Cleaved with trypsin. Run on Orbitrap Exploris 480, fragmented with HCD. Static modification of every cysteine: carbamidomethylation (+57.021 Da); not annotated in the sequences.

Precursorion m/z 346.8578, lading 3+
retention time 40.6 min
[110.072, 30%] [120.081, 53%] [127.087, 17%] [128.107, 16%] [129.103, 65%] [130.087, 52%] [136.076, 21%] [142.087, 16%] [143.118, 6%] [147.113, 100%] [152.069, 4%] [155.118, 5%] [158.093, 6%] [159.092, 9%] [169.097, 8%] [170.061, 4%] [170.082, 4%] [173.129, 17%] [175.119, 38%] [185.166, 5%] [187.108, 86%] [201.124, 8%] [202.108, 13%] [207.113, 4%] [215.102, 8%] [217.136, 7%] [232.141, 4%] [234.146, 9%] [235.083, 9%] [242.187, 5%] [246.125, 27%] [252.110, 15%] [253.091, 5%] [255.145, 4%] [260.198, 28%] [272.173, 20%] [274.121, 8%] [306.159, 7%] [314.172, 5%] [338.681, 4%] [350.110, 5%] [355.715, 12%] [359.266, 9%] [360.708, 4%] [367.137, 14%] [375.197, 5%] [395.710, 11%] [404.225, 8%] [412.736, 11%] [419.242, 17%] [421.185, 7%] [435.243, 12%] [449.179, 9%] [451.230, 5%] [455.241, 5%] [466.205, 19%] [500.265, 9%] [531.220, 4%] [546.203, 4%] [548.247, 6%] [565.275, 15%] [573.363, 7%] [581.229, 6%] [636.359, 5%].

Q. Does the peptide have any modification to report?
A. Negative.

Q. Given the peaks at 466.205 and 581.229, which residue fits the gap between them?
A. The residue matching the gap of 115.024 is aspartate (D), residue mass 115.027.

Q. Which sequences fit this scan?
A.
  DVNHDVVLK (99%)

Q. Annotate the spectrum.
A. {"110.072": "H immonium", "129.103": "y1-H2O+", "130.087": "y1-NH3+", "147.113": "y1+", "187.108": "a2+", "215.102": "b2+", "242.187": "y2-H2O+", "260.198": "y2+", "314.172": "internal-DVV", "355.715": "y6++", "359.266": "y3+", "367.137": "internal-NHD", "404.225": "y7-NH3++", "412.736": "y7++", "449.179": "b4-NH3+", "451.230": "internal-HDVV", "466.205": "b4+", "573.363": "y5+", "581.229": "b5+"}

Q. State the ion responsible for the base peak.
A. You are looking at y1+ at m/z 147.113, which corresponds to the last residue (K), charge 1+.

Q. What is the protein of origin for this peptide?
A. Uncharacterized protein (A0A8R1WJM9), residues 255 to 263.